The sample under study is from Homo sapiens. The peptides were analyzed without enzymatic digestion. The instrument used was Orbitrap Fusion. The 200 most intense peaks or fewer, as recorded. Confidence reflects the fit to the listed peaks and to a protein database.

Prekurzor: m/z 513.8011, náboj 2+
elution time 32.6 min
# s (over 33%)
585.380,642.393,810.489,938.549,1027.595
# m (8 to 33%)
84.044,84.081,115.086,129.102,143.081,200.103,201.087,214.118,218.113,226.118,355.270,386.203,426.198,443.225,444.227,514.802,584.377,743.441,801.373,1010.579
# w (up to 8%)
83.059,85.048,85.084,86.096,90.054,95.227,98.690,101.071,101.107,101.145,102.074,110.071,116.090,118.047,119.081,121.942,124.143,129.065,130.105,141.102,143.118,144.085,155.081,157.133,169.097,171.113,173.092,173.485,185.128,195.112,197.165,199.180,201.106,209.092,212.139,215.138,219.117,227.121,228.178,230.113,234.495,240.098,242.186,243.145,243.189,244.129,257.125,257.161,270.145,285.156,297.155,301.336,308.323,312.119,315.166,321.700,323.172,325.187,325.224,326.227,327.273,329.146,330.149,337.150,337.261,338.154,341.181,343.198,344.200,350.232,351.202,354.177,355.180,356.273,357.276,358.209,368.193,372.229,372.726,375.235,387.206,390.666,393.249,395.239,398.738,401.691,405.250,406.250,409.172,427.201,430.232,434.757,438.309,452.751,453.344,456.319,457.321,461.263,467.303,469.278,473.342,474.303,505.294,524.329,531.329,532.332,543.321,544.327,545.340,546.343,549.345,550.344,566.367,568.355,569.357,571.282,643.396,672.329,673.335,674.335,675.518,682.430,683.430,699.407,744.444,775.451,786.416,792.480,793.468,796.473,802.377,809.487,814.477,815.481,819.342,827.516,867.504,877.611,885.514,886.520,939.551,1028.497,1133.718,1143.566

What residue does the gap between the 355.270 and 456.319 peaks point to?
With a residue mass of 101.048, threonine (T) matches the gap of 101.049.

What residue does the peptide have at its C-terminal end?
Alanine, A.

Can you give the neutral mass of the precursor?
Using (m/z − 1.00728) × 2, the mass is 1025.588 Da.

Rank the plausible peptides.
{"KLLTQPQQA": "confident"}

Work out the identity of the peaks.
  90.054 y1
  218.113 y2
  443.225 y4
  571.282 y5
  672.329 y6
  242.186 b2
  355.270 b3
  456.319 b4
  584.377 b5
  809.487 b7
  405.250 b7 2+
  469.278 b8 2+
  200.103 y2-H2O
  201.087 y2-NH3
  329.146 y3-NH3
  426.198 y4-NH3
  337.261 b3-H2O
  438.309 b4-H2O
  566.367 b5-H2O
  101.107 a1
  327.273 a3
  84.044 immonium Q-NH3
  84.081 immonium K-NH3
  86.096 immonium L/I
  101.071 immonium Q
  85.048 immonium Q-NH3 isotope
  85.084 immonium K-NH3 isotope
  102.074 immonium Q isotope
  201.106 y2-H2O isotope
  219.117 y2 isotope
  243.189 b2 isotope
  330.149 y3-NH3 isotope
  356.273 b3 isotope
  357.276 b3 2nd isotope
  427.201 y4-NH3 isotope
  444.227 y4 isotope
Likely interfering peptide: AAAATPAVRTV, 2+, precursor 514.30. Ions: b2 143.081, b3 214.118, b4 285.156, y3 375.235, b5 386.203, y4 474.303, y5 545.340, y6 642.393, y7 743.441, y8 814.477, y9 885.514